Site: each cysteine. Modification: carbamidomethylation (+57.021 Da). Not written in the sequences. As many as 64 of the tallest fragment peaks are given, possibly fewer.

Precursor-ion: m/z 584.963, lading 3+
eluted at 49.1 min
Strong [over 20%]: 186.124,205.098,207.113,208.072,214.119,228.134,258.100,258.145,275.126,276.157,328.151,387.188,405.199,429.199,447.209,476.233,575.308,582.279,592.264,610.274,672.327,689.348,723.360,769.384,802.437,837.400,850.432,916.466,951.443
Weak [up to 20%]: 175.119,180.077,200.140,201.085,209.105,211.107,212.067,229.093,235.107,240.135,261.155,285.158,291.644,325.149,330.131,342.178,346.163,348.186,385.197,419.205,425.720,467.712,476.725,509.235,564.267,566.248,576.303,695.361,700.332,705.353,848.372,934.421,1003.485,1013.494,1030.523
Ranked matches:
1. HHATYINNLNVAEEK | confident
Molecular formula: C76H117N23O25
Calculated monoisotopic mass: 1751.8591 Da
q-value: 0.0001
Precursor neutral mass: 1751.867 Da
Fragment matches:
m/z 276.157: y2 +EK
m/z 405.199: y3 +E
m/z 476.233: y4 +A
m/z 575.308: y5 +V
m/z 689.348: y6 +N
m/z 802.437: y7 +L
m/z 916.466: y8 +N
m/z 1030.523: y9 +N
m/z 275.126: b2 +HH
m/z 346.163: b3 +A
m/z 447.209: b4 +T
m/z 610.274: b5 +Y
m/z 723.360: b6 +I
m/z 837.400: b7 +N
m/z 419.205: b7++
m/z 951.443: b8 +N
m/z 258.145: y2-H2O
m/z 387.188: y3-H2O
m/z 672.327: y6-NH3
m/z 1013.494: y9-NH3
m/z 695.361: y12-H2O++
m/z 328.151: b3-H2O
m/z 429.199: b4-H2O
m/z 592.264: b5-H2O
m/z 705.353: b6-H2O
m/z 934.421: b8-NH3
m/z 467.712: b8-NH3++
m/z 582.279: a5
m/z 186.124: int NV-CO
m/z 200.140: int IN-CO
m/z 209.105: int HA
m/z 214.119: int NV
m/z 228.134: int IN
m/z 229.093: int NN
m/z 285.158: int NVA
m/z 330.131: int AEE
m/z 342.178: int INN

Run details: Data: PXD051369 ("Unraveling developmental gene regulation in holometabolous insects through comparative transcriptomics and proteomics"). Taxonomy: Bombyx mori. Conditions of this sample: material: whole animal; time: egg, freshly laid (white); stage: egg. Proteins were proteolysed with trypsin. Instrument: Orbitrap Exploris 480 (fragmentation by HCD).